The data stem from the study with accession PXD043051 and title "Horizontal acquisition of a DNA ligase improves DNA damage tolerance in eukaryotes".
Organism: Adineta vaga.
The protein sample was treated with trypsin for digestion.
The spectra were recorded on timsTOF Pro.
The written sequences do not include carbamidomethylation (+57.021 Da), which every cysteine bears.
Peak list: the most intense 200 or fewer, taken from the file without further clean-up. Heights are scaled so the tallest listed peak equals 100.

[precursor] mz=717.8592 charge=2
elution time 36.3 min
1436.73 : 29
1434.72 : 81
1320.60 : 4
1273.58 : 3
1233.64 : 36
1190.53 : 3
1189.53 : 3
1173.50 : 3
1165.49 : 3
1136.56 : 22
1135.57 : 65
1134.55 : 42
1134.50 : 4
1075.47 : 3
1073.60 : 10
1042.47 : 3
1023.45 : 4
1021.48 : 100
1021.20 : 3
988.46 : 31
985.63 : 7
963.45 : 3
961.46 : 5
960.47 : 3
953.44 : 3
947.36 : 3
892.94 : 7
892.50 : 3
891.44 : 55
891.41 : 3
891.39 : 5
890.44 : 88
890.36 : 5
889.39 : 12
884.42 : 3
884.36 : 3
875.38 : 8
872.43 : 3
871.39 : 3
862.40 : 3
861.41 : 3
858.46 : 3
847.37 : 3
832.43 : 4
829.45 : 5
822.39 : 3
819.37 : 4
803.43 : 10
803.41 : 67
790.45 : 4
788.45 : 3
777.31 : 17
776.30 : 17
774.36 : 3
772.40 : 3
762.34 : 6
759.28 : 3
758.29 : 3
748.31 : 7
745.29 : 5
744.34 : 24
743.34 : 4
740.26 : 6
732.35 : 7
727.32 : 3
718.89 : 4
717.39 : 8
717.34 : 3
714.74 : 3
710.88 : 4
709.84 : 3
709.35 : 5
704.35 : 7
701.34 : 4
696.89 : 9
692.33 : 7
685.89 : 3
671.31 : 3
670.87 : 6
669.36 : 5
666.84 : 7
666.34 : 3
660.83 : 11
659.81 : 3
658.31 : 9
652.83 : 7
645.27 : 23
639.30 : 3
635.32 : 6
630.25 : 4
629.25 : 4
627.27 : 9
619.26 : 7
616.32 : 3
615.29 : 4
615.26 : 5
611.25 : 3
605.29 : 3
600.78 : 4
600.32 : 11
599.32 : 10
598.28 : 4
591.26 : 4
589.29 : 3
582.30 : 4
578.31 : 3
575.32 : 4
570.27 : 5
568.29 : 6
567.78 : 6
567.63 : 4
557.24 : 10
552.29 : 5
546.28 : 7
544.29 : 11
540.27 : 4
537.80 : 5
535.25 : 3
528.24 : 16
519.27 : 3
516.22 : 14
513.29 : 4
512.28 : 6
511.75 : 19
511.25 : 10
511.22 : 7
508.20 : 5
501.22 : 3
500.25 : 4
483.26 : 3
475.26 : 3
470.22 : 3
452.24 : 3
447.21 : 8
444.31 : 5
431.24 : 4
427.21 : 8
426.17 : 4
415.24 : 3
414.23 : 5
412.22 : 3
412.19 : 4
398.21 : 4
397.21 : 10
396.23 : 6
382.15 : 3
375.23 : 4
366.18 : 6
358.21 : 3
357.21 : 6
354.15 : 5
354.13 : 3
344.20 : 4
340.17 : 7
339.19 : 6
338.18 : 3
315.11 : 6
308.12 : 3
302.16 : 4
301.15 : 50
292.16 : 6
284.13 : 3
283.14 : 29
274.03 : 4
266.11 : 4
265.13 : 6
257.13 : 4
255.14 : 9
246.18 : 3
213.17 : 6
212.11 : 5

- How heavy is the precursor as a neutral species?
  1433.704 Da, from (m/z − 1.00728) × 2.

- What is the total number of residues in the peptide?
  13 residues long.

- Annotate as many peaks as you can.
  - 246.18: y2
- 375.23: y3
- 512.28: y4
- 599.32: y5
- 803.41: y7
- 890.44: y8
- 1021.48: y9
- 511.25: y9(2+)
- 1134.55: y10
- 567.78: y10(2+)
- 1233.64: y11
- 660.83: y12(2+)
- 301.15: b3
- 414.23: b4
- 1189.53: b11
- 357.21: y3-18
- 872.43: y8-18
- 283.14: b3-18
- 284.13: b3-17
- 396.23: b4-18
- 397.21: b4-17
- 528.24: b5-17
- 615.29: b6-17
- 671.31: b7-18
- 819.37: b8-17
- 1042.47: b10-18
- 709.35: parent-17(2+)
- 344.20: internal VLM
- 366.18: internal HEV
- 431.24: internal SVLM
- 398.21: b4-17+i
- 709.84: parent-17(2+)+i
- 891.44: y8+i
- 1190.53: b11+i

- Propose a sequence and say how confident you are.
  1) NSVLMSGFSHEVK	99%

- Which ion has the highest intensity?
  That peak, m/z 1021.48, is y9: the last 9 residues (MSGFSHEVK), charge 1+.

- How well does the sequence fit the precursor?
  The theoretical value, m/z 717.8559, yields a relative error of +4.6 ppm.